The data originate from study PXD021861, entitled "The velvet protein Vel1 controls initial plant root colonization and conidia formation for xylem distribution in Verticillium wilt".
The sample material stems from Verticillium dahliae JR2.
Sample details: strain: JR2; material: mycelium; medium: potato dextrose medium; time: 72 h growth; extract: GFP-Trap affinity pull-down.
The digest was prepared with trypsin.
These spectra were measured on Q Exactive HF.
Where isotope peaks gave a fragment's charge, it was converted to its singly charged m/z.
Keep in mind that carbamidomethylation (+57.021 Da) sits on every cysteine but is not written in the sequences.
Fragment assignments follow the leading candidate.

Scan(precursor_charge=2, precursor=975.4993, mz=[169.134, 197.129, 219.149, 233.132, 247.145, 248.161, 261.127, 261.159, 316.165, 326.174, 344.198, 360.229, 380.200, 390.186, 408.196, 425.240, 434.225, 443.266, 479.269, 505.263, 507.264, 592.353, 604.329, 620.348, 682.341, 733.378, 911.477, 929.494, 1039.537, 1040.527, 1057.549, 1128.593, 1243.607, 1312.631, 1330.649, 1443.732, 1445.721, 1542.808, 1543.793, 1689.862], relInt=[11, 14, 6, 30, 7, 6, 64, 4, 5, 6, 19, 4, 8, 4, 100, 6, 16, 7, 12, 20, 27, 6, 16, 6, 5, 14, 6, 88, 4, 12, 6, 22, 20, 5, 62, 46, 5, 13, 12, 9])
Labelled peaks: 248.161 is y2 +TK, 434.225 is y4 +GE, 505.263 is y5 +A, 604.329 is y6 +V, 733.378 is y7 +E, 929.494 is y9 +PV, 1057.549 is y10 +Q, 1128.593 is y11 +A, 1243.607 is y12 +D, 1330.649 is y13 +S, 1443.732 is y14 +L, 1542.808 is y15 +V, 1689.862 is y16 +F, 261.127 is b2 +M[Oxidation]L, 408.196 is b3 +F, 507.264 is b4 +V, 620.348 is b5 +L, 1445.721 is b13, 911.477 is y9-H2O, 1039.537 is y10-H2O, 1040.527 is y10-NH3, 1312.631 is y13-H2O, 197.129 is b2-CH4SO, 344.198 is b3-CH4SO, 390.186 is b3-H2O, 443.266 is b4-CH4SO, 233.132 is a2, 380.200 is a3, 479.269 is a4, 592.353 is a5, 219.149 is int. FV-CO, 247.145 is int. FV, 261.159 is int. LF, 360.229 is int. LFV, 425.240 is int. PVEV
First choice: M[Oxidation]LFVLSDAQPVEVAGETK
Certainty: firm
Modified residues: oxidation on M1
Intensity explained: 95%
Cleavages seen: 13 of 17
Taxon: Verticillium dahliae
Order not fixed by the main ion series: M1-L2, P10-V11, G15-E16, T17-K18